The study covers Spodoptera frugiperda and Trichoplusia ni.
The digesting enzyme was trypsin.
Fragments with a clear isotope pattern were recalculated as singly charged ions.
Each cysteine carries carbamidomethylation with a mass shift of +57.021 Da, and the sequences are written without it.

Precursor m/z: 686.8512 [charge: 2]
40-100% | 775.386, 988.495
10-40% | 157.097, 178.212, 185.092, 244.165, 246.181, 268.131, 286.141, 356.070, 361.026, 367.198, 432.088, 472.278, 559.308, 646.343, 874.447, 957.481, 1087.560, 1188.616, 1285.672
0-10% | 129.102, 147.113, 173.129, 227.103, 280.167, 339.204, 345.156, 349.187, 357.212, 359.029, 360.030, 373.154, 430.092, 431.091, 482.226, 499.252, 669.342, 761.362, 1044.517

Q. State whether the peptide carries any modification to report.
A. No.

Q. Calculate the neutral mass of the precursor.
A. 1371.688 Da, the result of (m/z minus 1.00728) times 2.

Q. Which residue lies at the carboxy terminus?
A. The residue is lysine (K).

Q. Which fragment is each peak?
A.
y(1)-H2O	129.102
y(1)	147.113
a(2)	157.097
b(2)	185.092
PE internal	227.103
y(2)	246.181
b(3)-H2O	268.131
b(3)	286.141
y(3)-H2O	357.212
b(4)-H2O	367.198
y(4)	472.278
b(5)-NH3	482.226
b(5)	499.252
y(5)	559.308
y(6)	646.343
y(7)	775.386
y(8)	874.447
y(9)	988.495
y(10)	1087.560
y(11)	1188.616
y(12)	1285.672

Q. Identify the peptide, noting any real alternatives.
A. SPTVNVESSPEVK (secure, 99%)